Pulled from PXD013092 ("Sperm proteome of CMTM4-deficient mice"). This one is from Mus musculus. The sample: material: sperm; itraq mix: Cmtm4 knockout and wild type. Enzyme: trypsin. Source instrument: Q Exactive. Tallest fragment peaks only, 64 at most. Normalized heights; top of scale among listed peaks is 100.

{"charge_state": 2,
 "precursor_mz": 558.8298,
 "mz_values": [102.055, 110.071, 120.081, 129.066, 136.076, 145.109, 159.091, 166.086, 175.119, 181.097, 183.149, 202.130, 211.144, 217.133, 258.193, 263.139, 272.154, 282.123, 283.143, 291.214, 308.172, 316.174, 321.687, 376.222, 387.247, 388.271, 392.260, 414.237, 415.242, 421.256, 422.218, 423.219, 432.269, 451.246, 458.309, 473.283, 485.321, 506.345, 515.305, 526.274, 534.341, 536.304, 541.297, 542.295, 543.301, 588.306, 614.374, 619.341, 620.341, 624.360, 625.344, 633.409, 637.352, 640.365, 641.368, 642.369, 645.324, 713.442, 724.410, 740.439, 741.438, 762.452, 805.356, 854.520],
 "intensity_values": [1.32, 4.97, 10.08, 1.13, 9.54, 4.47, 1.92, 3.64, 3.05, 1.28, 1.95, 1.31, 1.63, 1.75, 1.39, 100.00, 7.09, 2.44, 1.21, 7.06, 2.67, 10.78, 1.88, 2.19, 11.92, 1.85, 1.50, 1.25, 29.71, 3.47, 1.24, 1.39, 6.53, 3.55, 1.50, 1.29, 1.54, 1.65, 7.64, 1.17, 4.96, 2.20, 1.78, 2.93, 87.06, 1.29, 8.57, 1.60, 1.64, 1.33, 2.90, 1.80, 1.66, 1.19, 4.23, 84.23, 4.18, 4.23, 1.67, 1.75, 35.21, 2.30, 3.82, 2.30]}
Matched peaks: 166.086 -> y1 | 263.139 -> y2 | 376.222 -> y3 | 202.130 -> b1 | 316.174 -> b2 | 415.242 -> b3 | 543.301 -> b4 | 642.369 -> b5 | 741.438 -> b6 | 854.520 -> b7 | 526.274 -> b4-NH3 | 624.360 -> b5-H2O | 625.344 -> b5-NH3 | 724.410 -> b6-NH3 | 387.247 -> a3 | 515.305 -> a4 | 614.374 -> a5 | 713.442 -> a6 | 183.149 -> internal-IP-CO | 211.144 -> internal-IP | 120.081 -> imm. F | 145.109 -> cleaved tag
Leading candidate: [iTRAQ4plex]-GNVQVVIPF
Confidence: 0.99
Also possible: -
Modified residues: an iTRAQ 4-plex tag on the N-terminus; Molecular formula: C50[13C]3H85N12[15N]O13; Calculated mass: 1115.6461 Da; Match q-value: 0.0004; Protein: Ubiquitin-like modifier-activating enzyme 1 (Uba1, Q02053); Peptide ends: one end was not made by the enzyme